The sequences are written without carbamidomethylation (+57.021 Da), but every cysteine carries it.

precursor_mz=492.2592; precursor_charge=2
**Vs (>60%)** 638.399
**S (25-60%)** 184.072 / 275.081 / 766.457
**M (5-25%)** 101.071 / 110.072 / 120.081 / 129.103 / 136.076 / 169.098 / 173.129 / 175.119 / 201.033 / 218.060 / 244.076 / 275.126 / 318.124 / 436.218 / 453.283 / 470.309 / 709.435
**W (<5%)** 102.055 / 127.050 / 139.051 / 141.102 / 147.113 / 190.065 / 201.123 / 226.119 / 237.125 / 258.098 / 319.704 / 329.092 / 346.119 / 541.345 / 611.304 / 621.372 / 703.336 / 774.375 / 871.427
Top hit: GCGAPAPVVR 0.99
Molecular formula: C41H70N14O12S | Theoretical neutral mass: 982.5018 Da | From protein: Lactoperoxidase (LPO, P22079) | Order not shown by the fragments: G1-C2, P7-V9
Annotated peaks: 141.102 (int AP-CO) | 169.098 (int AP) | 175.119 (y1) | 190.065 (a2) | 218.060 (b2) | 226.119 (int GAP) | 275.081 (b3) | 318.124 (a4) | 319.704 (y6 2+) | 346.119 (b4) | 453.283 (y4-NH3) | 470.309 (y4) | 541.345 (y5) | 621.372 (y6-NH3) | 638.399 (y6) | 709.435 (y7) | 766.457 (y8)

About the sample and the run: Source species: Homo sapiens. Acquired with HCD fragmentation.